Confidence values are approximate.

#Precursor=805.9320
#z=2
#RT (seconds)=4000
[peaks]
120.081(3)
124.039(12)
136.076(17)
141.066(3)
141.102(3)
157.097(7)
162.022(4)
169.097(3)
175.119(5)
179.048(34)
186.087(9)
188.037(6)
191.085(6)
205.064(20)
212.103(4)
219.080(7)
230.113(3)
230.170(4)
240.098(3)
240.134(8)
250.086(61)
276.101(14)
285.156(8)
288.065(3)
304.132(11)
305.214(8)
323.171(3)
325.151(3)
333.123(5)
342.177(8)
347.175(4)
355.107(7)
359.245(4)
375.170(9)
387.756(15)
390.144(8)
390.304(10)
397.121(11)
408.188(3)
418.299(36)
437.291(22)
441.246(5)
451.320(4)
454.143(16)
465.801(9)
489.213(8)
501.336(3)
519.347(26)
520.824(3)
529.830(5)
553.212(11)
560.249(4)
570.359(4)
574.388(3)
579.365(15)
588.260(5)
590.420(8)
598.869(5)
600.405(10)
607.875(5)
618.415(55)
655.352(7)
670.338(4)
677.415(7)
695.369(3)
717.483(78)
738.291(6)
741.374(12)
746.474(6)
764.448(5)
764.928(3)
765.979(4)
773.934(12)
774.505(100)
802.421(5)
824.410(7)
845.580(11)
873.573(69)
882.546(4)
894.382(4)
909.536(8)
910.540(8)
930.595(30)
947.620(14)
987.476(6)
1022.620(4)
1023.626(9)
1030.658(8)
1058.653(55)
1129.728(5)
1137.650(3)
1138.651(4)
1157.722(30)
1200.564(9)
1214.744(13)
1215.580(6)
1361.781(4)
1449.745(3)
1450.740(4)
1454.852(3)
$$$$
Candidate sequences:
1. (+304.21)-ITVVGVGQVGM(+15.99)AC(+57.02) (99%)
PTMs: a TMTpro tag on the N-terminus, oxidation on M11 and carbamidomethylation on C13
Theoretical neutral mass: 1609.8492 Da
Share of listed intensity explained: 70%
From protein: L-lactate dehydrogenase B chain (Ldhb, P16125)
Position in protein: 24-36
Order not shown by the fragments: none
Matched peaks: 157.097 internal-VG, 179.048 y1, 186.087 internal-GQ, 191.085 internal-M(+15.99)A-CO, 205.064 internal-GM(+15.99), 219.080 internal-M(+15.99)A, 250.086 y2, 276.101 internal-GM(+15.99)A, 285.156 internal-VGQ, 304.132 internal-VGM(+15.99), 305.214 intact tag, 333.123 y3-CH4SO, 342.177 internal-GVGQ, 375.170 internal-VGM(+15.99)A, 390.144 y4-CH4SO, 390.304 a1, 397.121 y3, 418.299 b1, 454.143 y4, 489.213 y5-CH4SO, 501.336 b2-H2O, 519.347 b2, 553.212 y5, 590.420 a3, 600.405 b3-H2O, 618.415 b3, 717.483 b4, 738.291 y7, 773.934 prec-CH4SO(2+), 774.505 b5, 845.580 a6, 873.573 b6, 894.382 y9, 930.595 b7, 1030.658 a8, 1058.653 b8, 1129.728 a9, 1157.722 b9, 1214.744 b10, 1361.781 b11

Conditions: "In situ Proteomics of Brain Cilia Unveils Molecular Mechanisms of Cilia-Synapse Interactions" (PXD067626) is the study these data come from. Species sampled: Mus musculus. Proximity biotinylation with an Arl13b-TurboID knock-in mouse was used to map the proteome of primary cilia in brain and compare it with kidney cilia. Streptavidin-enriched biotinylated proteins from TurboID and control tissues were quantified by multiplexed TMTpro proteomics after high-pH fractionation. Sample conditions: extract: streptavidin-enriched biotinylated proteins; fraction: fraction 8. Proteolytic enzyme: trypsin. Fragmented using HCD.